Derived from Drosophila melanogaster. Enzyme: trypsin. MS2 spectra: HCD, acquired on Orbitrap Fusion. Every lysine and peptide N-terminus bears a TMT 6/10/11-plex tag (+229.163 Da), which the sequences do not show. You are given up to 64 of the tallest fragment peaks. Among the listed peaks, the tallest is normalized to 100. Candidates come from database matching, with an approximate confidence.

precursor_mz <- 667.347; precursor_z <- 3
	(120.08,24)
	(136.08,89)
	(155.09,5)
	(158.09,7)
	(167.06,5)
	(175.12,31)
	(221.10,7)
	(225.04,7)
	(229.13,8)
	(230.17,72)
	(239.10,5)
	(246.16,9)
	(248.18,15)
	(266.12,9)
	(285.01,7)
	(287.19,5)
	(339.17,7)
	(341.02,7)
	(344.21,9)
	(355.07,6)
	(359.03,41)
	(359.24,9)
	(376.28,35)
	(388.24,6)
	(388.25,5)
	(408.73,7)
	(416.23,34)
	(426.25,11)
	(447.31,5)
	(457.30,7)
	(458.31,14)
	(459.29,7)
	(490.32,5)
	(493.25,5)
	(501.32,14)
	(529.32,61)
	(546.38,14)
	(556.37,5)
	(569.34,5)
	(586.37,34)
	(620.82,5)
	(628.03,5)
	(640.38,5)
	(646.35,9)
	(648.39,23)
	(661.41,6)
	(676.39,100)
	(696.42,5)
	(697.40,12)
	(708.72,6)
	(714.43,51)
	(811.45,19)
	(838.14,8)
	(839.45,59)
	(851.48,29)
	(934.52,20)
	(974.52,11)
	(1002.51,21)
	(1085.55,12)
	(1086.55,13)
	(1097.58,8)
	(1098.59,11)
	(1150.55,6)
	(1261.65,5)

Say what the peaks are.
y_1 = 175.12, y_2 = 246.16, y_3 = 359.24, y_4 = 458.31, y_5 = 586.37, y_6 = 714.43, y_7 = 851.48, y_7²⁺ = 426.25, b_1 = 287.19, b_2 = 416.23, b_3 = 529.32, b_4 = 676.39, b_5 = 839.45, b_6 = 1002.51, y_1-NH3 = 158.09, y_2-NH3 = 229.13, y_5-NH3 = 569.34, y_6-NH3 = 697.40, y_8-CH4SO = 934.52, y_9-CH4SO = 1097.58, b_7-CH4SO = 1085.55, a_2 = 388.24, a_3 = 501.32, a_4 = 648.39, a_5 = 811.45, a_6 = 974.52, internal-HQ = 266.12, internal-HQQV = 493.25, immonium F = 120.08, immonium Y = 136.08, intact tag = 230.17, b_7-CH4SO+i = 1086.55, y_9-CH4SO+i = 1098.59

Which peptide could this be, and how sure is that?
GELFYYM(+15.99)HQQVIAR - 99%

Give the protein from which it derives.
Phenoloxidase 2 (PPO2, Q9V521), residues 231 to 244.

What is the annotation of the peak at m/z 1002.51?
m/z 1002.51, ion b_6, the first 6 residues (GELFYY), charge 1+.